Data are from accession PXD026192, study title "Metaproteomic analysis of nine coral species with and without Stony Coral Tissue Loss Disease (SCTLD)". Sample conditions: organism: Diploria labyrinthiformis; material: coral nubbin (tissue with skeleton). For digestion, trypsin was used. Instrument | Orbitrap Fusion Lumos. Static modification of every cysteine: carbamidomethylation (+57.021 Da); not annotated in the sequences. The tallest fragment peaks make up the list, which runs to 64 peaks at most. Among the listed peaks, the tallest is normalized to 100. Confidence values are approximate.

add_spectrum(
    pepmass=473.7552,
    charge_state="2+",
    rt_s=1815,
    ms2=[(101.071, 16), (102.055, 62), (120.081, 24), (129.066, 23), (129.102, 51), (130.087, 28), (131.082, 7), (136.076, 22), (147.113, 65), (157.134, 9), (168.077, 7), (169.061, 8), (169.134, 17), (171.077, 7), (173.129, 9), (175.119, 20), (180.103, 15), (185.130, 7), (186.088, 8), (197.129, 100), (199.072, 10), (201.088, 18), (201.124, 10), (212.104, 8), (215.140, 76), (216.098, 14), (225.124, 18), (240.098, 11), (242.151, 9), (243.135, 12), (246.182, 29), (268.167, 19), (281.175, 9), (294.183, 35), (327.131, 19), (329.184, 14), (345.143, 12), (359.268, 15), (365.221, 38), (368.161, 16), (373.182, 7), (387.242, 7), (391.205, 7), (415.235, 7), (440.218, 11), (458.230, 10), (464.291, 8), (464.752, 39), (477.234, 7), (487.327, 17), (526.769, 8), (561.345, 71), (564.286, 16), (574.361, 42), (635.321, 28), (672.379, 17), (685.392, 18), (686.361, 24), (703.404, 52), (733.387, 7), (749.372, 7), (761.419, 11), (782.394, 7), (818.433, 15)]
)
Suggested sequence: QGAEPVAFK
Confidence: confident
Could also be: n/a
Modified residues: none; Chemical formula: C43H67N11O13; Precursor mass error: +4.1 ppm; Intensity explained: 46%; Measured neutral mass: 945.496 Da
Assigned peaks: {"561.345": "y5", "147.113": "y1", "102.055": "imm E", "129.102": "y1-H2O", "464.752": "precursor-H2O(2+)", "365.221": "y3", "294.183": "y2", "130.087": "y1-NH3", "635.321": "b7-H2O", "120.081": "imm F", "268.167": "int PVA", "672.379": "y6-H2O", "101.071": "a1", "564.286": "b6-H2O", "368.161": "b4-H2O", "818.433": "y8", "240.098": "b3-NH3", "761.419": "y7", "281.175": "y5(2+)", "169.061": "b2-NH3", "186.088": "b2", "464.291": "y4", "782.394": "b8-H2O", "168.077": "b2-H2O", "415.235": "int PVAF"}